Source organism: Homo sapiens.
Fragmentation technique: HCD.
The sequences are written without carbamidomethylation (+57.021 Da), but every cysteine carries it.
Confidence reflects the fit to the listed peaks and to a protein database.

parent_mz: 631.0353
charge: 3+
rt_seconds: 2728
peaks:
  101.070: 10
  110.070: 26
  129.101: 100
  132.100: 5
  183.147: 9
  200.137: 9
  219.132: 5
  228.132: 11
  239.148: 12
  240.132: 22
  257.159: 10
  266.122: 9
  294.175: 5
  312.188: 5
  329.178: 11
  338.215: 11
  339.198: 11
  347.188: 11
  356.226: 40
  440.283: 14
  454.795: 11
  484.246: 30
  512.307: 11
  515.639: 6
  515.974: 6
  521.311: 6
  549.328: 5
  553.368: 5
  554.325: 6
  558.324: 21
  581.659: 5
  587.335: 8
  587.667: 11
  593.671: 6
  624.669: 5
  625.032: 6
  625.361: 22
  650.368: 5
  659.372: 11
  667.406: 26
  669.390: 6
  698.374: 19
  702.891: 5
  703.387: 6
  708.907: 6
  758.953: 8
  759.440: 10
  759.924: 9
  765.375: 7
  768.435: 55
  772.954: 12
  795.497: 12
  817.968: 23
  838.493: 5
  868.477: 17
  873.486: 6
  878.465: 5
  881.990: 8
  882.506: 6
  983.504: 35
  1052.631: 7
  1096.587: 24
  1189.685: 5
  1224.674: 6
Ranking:
1. KQVPTLKIDGITIHQSL (firm)
Modified residues: none; Molecular formula: C85H147N23O25; Error: -5.2 ppm; Matched intensity: 68%; Backbone bonds with an ion: 13 of 16; Protein: Maleylacetoacetate isomerase (GSTZ1, O43708); Species: Homo sapiens; Stretches of unproven order: P4-T5, G10-I11, T12-I13
Fragment annotation: y1 at 132.100, y2 at 219.132, y3 at 347.188, y4 at 484.246, y6 at 698.374, y8 at 868.477, y9 at 983.504, y10 at 1096.587, y11 at 1224.674, y12^2 at 669.390, y14^2 at 768.435, y15^2 at 817.968, y16^2 at 881.990, b2 at 257.159, b3 at 356.226, b5 at 554.325, b6 at 667.406, b7 at 795.497, b8^2 at 454.795, b9^2 at 512.307, b14^2 at 772.954, y3-H2O at 329.178, y14-NH3^2 at 759.924, y16-NH3^2 at 873.486, b2-H2O at 239.148, b2-NH3 at 240.132, b3-H2O at 338.215, b3-NH3 at 339.198, parent-H2O^3 at 625.032, parent-NH3^3 at 625.361, QV-CO internal at 200.137, QV internal at 228.132, HQ internal at 266.122, PTL-H2O internal at 294.175, PTL internal at 312.188, PTLK internal at 440.283, PTLKI internal at 553.368, immonium Q at 101.070, immonium H at 110.070